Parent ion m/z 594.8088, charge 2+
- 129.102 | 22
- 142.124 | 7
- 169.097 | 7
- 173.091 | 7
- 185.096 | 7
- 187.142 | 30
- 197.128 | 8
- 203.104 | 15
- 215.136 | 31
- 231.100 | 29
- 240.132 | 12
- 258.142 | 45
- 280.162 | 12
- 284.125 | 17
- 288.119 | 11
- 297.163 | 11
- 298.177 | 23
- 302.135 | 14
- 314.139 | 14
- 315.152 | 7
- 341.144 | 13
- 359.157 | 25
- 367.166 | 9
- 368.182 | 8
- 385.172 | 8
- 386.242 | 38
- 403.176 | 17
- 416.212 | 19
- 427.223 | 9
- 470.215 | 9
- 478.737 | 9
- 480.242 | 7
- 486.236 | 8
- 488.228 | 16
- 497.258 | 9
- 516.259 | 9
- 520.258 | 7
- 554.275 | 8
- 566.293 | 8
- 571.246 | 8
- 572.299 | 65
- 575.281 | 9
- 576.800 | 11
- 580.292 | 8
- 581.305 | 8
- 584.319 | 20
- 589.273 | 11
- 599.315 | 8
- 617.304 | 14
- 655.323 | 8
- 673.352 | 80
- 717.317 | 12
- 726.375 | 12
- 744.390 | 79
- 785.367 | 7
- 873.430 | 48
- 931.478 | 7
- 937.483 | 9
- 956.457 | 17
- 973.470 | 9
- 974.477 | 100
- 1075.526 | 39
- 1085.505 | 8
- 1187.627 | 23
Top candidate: ITTEATGEKPAA (99%)
Mods: none | Elemental formula: C50H85N13O20 | Precursor error: -0.3 ppm | Share of listed intensity explained: 68% | Measured neutral mass: 1187.603 Da
Explained peaks: 169.10 internal PA | 173.09 internal AT | 187.14 a2 | 197.13 b2-H2O | 203.10 internal TT | 215.14 b2 | 240.13 y3-H2O | 258.14 y3 | 284.13 internal TEA-H2O | 288.12 internal TGE | 298.18 b3-H2O | 302.14 internal TEA | 359.16 internal EATG | 386.24 y4 | 416.21 internal TGEK | 427.22 b4-H2O | 478.74 y10-H2O++ | 516.26 b5 | 572.30 y6 | 599.32 b6-H2O | 617.30 b6 | 673.35 y7 | 726.38 y8-H2O | 744.39 y8 | 785.37 b8-H2O | 873.43 y9 | 931.48 b9 | 956.46 y10-H2O | 974.48 y10 | 1075.53 y11

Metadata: enzyme=trypsin. MS instrument: TripleTOF 5600.